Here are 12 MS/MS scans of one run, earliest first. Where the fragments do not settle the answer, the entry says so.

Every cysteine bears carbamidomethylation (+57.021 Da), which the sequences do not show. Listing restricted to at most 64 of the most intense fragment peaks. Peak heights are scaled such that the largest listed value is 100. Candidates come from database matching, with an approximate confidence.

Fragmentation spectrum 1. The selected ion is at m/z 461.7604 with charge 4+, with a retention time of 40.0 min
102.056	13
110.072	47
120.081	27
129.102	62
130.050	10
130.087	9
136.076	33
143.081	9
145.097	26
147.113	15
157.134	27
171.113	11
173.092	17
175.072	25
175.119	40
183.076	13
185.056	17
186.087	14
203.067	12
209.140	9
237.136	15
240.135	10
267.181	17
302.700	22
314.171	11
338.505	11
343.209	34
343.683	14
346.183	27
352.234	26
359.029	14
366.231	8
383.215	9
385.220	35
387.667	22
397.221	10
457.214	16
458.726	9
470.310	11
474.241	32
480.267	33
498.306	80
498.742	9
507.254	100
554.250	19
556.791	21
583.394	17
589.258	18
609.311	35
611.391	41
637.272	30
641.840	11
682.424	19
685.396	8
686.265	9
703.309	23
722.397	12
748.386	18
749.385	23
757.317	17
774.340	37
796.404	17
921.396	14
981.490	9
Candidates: {"HVKPVAVVPTEPERER as its M+1 isotope": "90%"}
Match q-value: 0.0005
Ion assignments:
507.254,y8++
110.072,immonium H
175.119,y1+
556.791,y9++
554.250,internal PTEPE
237.136,b2+
343.683,y5++
102.056,immonium E
338.505,y8+++
641.840,y11++
498.742,y8-NH3++
209.140,a2+
458.726,y7++
366.231,b7++

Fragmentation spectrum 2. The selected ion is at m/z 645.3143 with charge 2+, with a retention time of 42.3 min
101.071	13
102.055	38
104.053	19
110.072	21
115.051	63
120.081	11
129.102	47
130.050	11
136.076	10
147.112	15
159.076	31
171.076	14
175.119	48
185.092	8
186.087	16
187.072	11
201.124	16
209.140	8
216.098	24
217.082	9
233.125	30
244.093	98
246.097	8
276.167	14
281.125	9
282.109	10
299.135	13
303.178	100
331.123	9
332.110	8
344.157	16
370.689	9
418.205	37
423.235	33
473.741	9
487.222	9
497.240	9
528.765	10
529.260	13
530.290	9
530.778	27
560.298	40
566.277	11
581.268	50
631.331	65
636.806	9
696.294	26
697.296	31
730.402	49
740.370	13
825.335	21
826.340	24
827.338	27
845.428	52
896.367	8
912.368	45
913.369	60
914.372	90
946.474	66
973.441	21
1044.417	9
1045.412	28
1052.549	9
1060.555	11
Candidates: {"TGGQTDVAHFSR(me)": "40%", "none of these": "60%"}
Ion assignments:
946.474,y8+
631.331,y5+
845.428,y7+
730.402,y6+
560.298,y4+
423.235,y3+
159.076,b2+
216.098,b3+
110.072,immonium H
344.157,b4+
276.167,y2+
529.260,y9-NH3++
101.071,immonium Q
120.081,immonium F
566.277,y10++
528.765,y9-H2O++
636.806,parent-NH3++
473.741,y8++

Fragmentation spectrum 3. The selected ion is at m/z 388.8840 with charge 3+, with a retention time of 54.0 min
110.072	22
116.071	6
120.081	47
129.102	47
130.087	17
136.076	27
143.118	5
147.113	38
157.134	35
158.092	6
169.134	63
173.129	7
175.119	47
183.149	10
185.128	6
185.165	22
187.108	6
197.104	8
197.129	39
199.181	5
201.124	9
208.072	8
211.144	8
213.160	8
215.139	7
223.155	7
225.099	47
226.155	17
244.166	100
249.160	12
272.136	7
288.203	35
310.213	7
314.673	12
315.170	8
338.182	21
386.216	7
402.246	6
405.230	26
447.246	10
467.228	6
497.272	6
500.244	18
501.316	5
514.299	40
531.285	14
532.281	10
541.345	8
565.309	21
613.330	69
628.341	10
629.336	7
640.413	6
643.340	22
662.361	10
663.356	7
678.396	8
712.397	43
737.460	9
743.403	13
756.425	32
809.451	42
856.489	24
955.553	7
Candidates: {"ALSHIEPEIR": "99%"}
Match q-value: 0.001
Ion assignments:
244.166,a3+
175.119,y1+
514.299,y4+
157.134,a2+
288.203,y2+
756.425,y6+
643.340,y5+
110.072,immonium H
338.182,internal LSH
447.246,y7++
158.092,y1-NH3+
185.128,b2+
497.272,y4-NH3+
467.228,internal SHIE

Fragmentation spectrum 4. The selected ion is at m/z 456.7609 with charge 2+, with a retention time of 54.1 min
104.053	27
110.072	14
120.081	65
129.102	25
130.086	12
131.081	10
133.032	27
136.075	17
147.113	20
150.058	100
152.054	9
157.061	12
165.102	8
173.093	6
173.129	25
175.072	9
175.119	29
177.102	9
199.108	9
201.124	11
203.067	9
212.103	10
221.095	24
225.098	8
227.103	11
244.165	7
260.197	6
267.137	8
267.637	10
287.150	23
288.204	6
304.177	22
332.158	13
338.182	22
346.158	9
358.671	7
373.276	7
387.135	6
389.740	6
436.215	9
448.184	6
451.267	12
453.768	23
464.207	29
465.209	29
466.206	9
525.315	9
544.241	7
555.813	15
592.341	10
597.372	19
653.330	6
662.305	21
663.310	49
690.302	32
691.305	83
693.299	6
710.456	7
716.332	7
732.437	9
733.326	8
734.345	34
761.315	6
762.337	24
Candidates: {"SDISHLIK": "75%", "none of these": "25%"}
Ion assignments:
129.102,y1-H2O+
147.113,y1+
597.372,y5+
110.072,immonium H
130.086,y1-NH3+
175.072,a2+
203.067,b2+
710.456,y6+
653.330,b6+
260.197,y2+

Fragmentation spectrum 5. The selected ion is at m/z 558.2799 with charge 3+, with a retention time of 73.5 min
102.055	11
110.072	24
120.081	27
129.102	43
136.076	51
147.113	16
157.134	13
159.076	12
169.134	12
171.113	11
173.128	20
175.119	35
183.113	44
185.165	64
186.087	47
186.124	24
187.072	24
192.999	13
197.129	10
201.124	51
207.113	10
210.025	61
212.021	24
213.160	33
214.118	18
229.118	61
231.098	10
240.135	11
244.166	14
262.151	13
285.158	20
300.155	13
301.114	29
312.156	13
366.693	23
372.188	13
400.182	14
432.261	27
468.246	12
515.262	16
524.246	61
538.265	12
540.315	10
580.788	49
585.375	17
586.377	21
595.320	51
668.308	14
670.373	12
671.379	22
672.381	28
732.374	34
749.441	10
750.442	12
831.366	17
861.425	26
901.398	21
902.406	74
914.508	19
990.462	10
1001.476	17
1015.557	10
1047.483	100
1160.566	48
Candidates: {"LDANVIGEEHYSVAR": "99%"}
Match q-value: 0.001
Ion assignments:
1047.483,y9+
524.246,y9++
229.118,b2+
201.124,a2+
136.076,immonium Y
595.320,y5+
580.788,y10++
1160.566,y10+
175.119,y1+
732.374,y6+
301.114,internal DAN
432.261,y4+
861.425,y7+
110.072,immonium H
366.693,y6++
400.182,internal DANV
300.155,b3+
102.055,immonium E
990.462,y8+

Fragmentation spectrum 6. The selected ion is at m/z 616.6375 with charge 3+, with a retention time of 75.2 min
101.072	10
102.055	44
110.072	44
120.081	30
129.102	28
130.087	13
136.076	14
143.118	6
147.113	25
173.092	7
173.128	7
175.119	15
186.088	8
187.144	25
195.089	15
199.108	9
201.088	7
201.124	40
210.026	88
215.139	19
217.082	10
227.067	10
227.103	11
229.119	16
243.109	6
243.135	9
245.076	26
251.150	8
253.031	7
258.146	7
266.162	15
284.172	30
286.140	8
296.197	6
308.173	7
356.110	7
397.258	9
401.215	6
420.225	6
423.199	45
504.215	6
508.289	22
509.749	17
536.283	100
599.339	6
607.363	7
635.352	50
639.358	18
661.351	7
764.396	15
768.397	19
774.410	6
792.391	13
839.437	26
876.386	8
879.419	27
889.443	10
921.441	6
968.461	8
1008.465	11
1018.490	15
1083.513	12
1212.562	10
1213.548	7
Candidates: {"HGIDIVEDEAENQLHK as its M+1 isotope": "99%"}
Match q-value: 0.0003
Ion assignments:
536.283,b5+
635.352,b6+
423.199,b4+
110.072,immonium H
102.055,immonium E
201.124,internal ID-CO
284.172,y2+
129.102,y1-H2O+
879.419,b8+
839.437,y7+
245.076,internal ED
147.113,y1+
508.289,y4-NH3+
768.397,y6+
639.358,y5+
229.119,internal ID
195.089,b2+
266.162,y2-H2O+
764.396,b7+
130.087,y1-NH3+
1083.513,y9+
1008.465,b9+
227.067,internal ED-H2O
101.072,immonium Q
217.082,internal ED-CO
1212.562,y10+
397.258,y3+
286.140,internal GID
251.150,internal LH
308.173,b3+
201.088,internal EA
173.092,internal EA-CO
420.225,y7++
243.109,internal NQ

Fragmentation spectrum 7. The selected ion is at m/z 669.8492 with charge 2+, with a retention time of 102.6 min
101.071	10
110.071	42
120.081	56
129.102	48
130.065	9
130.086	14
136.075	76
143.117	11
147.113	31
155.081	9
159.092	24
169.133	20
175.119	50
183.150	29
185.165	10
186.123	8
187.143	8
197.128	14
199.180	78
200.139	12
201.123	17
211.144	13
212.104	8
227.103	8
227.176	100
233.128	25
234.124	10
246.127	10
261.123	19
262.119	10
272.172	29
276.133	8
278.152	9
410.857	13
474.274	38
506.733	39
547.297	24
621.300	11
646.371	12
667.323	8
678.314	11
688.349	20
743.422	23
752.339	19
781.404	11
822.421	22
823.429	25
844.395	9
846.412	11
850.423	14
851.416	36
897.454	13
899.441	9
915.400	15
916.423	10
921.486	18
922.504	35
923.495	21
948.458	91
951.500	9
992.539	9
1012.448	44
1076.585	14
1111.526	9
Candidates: {"LLVPYMM(ox)EAVR as its M+1 isotope": "95%"}
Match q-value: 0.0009
Ion assignments:
227.176,b2+
948.458,y8-CH4SO+
199.180,a2+
136.075,immonium Y
175.119,y1+
1012.448,y8+
506.733,y8++
474.274,y4+
688.349,y6-CH4SO+
752.339,y6+
915.400,y7+
621.300,y5+
846.412,b7-H2O+
1111.526,y9+

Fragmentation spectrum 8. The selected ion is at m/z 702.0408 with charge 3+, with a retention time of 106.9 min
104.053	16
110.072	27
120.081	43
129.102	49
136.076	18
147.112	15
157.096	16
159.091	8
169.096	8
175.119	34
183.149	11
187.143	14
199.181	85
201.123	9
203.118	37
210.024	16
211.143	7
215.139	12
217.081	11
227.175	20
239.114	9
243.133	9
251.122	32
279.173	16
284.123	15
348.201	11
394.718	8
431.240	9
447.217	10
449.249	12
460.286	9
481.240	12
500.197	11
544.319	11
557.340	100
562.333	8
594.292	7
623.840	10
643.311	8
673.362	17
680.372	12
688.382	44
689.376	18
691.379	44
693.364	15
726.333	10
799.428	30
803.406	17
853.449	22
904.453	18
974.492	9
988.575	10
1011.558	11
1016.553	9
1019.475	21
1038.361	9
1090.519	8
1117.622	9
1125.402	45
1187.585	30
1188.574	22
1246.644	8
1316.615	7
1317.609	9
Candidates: {"LIPLHTLEPT(fo)GTDMPTALR": "85%", "none of these": "15%"}
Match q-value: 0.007
Ion assignments:
557.340,y5+
199.181,a2+
688.382,y6+
691.379,internal PLHTLE
175.119,y1+
1187.585,y11+
110.072,immonium H
227.175,b2+
904.453,y8+
803.406,y7+
279.173,y5++
104.053,immonium M
284.123,internal PT(fo)G
481.240,y9++
449.249,internal PLHT
500.197,internal PT(fo)GTD
348.201,internal PLH
1317.609,y12+ isotope
460.286,y4+
1090.519,y10+
562.333,internal PLHTL
1316.615,y12+
594.292,y11++

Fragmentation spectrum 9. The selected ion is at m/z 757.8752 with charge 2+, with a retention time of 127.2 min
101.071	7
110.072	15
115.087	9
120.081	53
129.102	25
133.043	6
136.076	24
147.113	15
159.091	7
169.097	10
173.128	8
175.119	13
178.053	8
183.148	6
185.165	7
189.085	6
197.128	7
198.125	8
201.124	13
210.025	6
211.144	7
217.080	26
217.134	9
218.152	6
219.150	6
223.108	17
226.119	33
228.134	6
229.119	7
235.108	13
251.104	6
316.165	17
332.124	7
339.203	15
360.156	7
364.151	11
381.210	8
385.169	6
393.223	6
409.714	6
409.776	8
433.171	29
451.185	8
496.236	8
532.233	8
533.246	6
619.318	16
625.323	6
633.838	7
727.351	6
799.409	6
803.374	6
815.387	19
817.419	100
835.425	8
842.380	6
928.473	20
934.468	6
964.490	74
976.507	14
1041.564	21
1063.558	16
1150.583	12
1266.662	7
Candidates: {"TDFSVFPTPEFAR as its M+1 isotope": "99%"}
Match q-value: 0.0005
Ion assignments:
817.419,y7+
964.490,y8+
120.081,immonium F
433.171,b4-H2O+
217.080,b2+
619.318,y5+
1063.558,y9+
235.108,internal FS
175.119,y1+
1150.583,y10+
364.151,b3+
532.233,b5-H2O+
451.185,b4+
799.409,y7-H2O+
393.223,y3+
189.085,a2+

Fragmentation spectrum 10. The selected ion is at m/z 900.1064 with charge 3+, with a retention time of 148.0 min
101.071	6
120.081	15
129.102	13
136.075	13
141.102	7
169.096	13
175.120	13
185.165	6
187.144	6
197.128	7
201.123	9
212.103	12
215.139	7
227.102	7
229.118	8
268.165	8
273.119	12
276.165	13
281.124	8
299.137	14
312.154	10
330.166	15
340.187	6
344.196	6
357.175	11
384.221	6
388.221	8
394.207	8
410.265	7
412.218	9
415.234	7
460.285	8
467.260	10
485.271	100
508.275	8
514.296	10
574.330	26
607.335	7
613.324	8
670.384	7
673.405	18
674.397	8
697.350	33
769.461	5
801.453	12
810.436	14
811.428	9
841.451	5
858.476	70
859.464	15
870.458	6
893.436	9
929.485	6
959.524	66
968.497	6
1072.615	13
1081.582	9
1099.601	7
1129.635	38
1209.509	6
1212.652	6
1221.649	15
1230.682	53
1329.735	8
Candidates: {"GGGGYEDSFPELPAVPNSILPDPPGSK as its M+1 isotope": "90%"}
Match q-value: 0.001
Ion assignments:
485.271,y5+
697.350,y7+
120.081,immonium F
1221.649,y12+
299.137,internal PNS
810.436,y8+
136.075,immonium Y
129.102,y1-H2O+
801.453,y16++
467.260,y5-H2O+
412.218,internal PNSI
508.275,internal PELPA
281.124,internal PNS-H2O
268.165,internal PAV
388.221,y4+
340.187,internal PEL
1209.509,b12+

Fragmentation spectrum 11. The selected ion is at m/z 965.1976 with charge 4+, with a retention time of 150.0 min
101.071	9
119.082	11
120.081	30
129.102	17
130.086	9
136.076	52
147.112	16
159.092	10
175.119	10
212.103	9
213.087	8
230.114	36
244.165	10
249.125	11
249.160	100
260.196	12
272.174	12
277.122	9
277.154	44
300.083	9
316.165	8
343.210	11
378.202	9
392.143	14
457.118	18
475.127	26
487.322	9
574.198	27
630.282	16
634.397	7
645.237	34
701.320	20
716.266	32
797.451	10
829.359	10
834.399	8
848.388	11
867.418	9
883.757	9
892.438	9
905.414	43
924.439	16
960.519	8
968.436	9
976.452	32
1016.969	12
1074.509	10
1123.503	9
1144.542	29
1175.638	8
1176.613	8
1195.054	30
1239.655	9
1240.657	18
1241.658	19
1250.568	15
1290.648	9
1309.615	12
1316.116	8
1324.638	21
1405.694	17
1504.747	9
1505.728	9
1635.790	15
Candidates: {"FEDPATGDVNYPAFVQAVDKEFVGHTMDDADLSQK as its M+1 isotope": "55%", "none of these": "45%"}
Ion assignments:
136.076,immonium Y
120.081,immonium F
1324.638,y24++
129.102,y1-H2O+
147.112,y1+
392.143,b3+
249.125,a2+
1074.509,b20-NH3++
130.086,y1-NH3+
1123.503,y10+
101.071,immonium Q
277.122,b2+
968.436,y17++
1316.116,y24-NH3++

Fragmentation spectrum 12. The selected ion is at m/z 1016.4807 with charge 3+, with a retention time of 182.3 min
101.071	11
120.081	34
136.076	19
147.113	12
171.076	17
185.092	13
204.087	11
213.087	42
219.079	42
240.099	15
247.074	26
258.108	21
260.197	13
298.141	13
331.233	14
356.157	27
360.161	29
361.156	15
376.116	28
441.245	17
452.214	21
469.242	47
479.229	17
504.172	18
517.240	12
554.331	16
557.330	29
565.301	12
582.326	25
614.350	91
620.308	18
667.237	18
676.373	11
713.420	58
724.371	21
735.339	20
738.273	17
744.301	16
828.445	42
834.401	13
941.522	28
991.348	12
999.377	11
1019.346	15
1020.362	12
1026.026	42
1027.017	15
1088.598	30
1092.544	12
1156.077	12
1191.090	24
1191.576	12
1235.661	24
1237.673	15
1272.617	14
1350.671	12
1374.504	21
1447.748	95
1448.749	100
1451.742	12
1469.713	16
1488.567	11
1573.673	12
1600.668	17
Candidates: none found

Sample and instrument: This sample is of Dreissena rostriformis bugensis origin. Recorded for this sample: material: digestive gland. The peptides come from proteins digested with trypsin. Tandem mass spectra were obtained on Q Exactive HF-X.